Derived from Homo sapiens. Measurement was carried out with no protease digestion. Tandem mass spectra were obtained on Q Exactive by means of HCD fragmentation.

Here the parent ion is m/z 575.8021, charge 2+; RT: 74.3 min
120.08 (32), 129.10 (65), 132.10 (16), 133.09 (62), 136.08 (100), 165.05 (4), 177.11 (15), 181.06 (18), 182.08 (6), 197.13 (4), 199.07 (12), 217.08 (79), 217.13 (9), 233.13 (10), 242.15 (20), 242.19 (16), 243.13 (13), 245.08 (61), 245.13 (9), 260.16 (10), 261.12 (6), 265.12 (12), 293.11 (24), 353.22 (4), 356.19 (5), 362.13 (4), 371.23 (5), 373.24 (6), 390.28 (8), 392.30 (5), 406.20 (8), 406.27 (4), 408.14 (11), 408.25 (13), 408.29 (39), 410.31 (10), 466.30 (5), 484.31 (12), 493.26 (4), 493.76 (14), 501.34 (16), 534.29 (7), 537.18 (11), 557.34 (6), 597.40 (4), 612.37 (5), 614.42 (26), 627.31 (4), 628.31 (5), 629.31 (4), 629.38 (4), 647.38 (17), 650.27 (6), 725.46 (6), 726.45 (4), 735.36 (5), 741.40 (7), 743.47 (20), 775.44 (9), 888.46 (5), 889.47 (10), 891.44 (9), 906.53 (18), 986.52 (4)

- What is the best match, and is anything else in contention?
  1. DEYELKIQL (0.99)

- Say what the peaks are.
  132.10 [y1], 260.16 [y2], 373.24 [y3], 501.34 [y4], 614.42 [y5], 743.47 [y6], 906.53 [y7], 245.08 [b2], 408.14 [b3], 537.18 [b4], 650.27 [b5], 891.44 [b7], 242.15 [y2-H2O], 243.13 [y2-NH3], 484.31 [y4-NH3], 597.40 [y5-NH3], 725.46 [y6-H2O], 217.08 [a2], 242.19 [internal-LK], 265.12 [internal-EY-CO], 293.11 [internal-EY], 353.22 [internal-ELK-H2O], 371.23 [internal-ELK], 406.20 [internal-YEL], 534.29 [internal-YELK], 136.08 [imm. Y]